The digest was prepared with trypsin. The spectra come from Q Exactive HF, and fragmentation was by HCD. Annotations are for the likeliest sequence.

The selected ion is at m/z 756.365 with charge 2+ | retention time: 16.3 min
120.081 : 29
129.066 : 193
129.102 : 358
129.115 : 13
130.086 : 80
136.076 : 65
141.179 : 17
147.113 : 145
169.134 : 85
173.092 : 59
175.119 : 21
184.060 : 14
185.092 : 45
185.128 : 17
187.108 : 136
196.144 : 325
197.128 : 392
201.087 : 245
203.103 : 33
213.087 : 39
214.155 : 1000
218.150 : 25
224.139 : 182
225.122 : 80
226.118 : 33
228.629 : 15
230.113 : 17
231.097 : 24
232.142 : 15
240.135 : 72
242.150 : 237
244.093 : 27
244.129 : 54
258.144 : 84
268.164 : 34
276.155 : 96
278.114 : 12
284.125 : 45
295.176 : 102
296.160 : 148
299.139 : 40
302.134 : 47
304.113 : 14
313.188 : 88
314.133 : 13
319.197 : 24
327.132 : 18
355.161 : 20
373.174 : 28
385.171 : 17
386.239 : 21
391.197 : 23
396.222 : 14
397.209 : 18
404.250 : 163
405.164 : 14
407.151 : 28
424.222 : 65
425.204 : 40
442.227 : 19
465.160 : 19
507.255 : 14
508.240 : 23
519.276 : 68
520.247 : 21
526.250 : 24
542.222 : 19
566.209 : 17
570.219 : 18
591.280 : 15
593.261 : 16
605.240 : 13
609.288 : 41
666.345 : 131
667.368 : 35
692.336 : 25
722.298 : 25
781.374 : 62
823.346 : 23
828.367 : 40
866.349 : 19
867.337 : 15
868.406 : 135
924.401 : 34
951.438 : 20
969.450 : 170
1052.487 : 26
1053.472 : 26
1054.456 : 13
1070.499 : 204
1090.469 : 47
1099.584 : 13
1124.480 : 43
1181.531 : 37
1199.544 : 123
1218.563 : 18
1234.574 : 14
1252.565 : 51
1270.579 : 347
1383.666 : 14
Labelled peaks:
- y1 +K, 147.113
- y2 +E, 276.155
- y3 +K, 404.250
- y4 +D, 519.276
- y5 +F, 666.345
- y6 +D, 781.374
- y7 +S, 868.406
- y8 +T, 969.450
- y9 +T, 1070.499
- y10 +E, 1199.544
- y11 +A, 1270.579
- y12 +I, 1383.666
- y12++, 692.336
- b2 +QI, 242.150
- b3 +A, 313.188
- b4 +E, 442.227
- y1-H2O, 129.102
- y1-NH3, 130.086
- y2-H2O, 258.144
- y3-H2O, 386.239
- y8-H2O, 951.438
- y9-H2O, 1052.487
- y9-NH3, 1053.472
- y10-H2O, 1181.531
- y11-H2O, 1252.565
- b2-H2O, 224.139
- b2-NH3, 225.122
- b3-H2O, 295.176
- b3-NH3, 296.160
- b4-H2O, 424.222
- b4-NH3, 425.204
- b5-NH3, 526.250
- b8-H2O, 828.367
- b10-H2O, 1090.469
- b11-H2O, 1218.563
- a2, 214.155
- AE-CO internal, 173.092
- TT-H2O internal, 185.092
- IA internal, 185.128
- AE internal, 201.087
- TT internal, 203.103
- ET-H2O internal, 213.087
- ET internal, 231.097
- DK internal, 244.129
- AET-H2O internal, 284.125
- AET internal, 302.134
- TSD internal, 304.113
- DKE-H2O internal, 355.161
- DKE internal, 373.174
- FDK internal, 391.197
- TTSD internal, 405.164
- SDFD internal, 465.160
- immonium F, 120.081
Sequence: QIAETTSDFDKEK
Estimated probability: 99%
Alternative assignments: none
Mods: none; Theoretical neutral mass: 1510.7151 Da; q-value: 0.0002; Measured neutral mass: 1510.715 Da